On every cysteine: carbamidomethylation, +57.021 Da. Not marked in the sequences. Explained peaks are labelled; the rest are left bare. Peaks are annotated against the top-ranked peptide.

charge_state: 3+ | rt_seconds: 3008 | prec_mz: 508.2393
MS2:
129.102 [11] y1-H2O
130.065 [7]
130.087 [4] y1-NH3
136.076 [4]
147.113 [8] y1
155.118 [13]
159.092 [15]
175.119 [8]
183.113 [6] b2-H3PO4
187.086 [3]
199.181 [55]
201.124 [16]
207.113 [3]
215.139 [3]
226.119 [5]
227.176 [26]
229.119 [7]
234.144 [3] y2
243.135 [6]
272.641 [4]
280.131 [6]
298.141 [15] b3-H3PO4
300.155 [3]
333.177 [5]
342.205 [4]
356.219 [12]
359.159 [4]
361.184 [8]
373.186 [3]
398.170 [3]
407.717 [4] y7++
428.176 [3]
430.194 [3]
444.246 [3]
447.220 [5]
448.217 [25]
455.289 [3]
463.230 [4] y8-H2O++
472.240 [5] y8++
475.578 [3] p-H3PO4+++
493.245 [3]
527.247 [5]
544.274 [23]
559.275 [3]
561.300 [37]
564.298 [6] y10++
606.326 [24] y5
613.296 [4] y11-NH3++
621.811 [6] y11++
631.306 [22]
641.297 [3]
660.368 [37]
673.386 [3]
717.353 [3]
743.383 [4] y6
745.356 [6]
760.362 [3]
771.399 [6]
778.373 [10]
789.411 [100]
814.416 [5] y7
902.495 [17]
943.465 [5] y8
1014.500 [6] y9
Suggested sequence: S[Phospho]LDIAEAHPQFSK
Estimated confidence: confident
Chemical formula: C64H100N17O24P | Monoisotopic mass: 1521.6865 Da | Precursor error: +6.3 ppm | Share of listed intensity explained: 18% | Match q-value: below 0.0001 | Protein's organism: Mus musculus | Observed mass: 1521.696 Da
Looks chimeric with: LLEVLSGER, 2+, precursor 508.29. Ions: 175.12 -> y1, 227.18 -> b2, 356.22 -> b3, 361.18 -> y3, 448.22 -> y4, 455.29 -> b4, 561.30 -> y5, 660.37 -> y6, 789.41 -> y7, 902.50 -> y8

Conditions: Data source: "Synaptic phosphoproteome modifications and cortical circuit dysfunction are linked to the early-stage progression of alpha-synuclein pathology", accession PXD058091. This one is from Mus musculus. The proteins underwent trypsin digestion. Acquired on Orbitrap Fusion Lumos with HCD.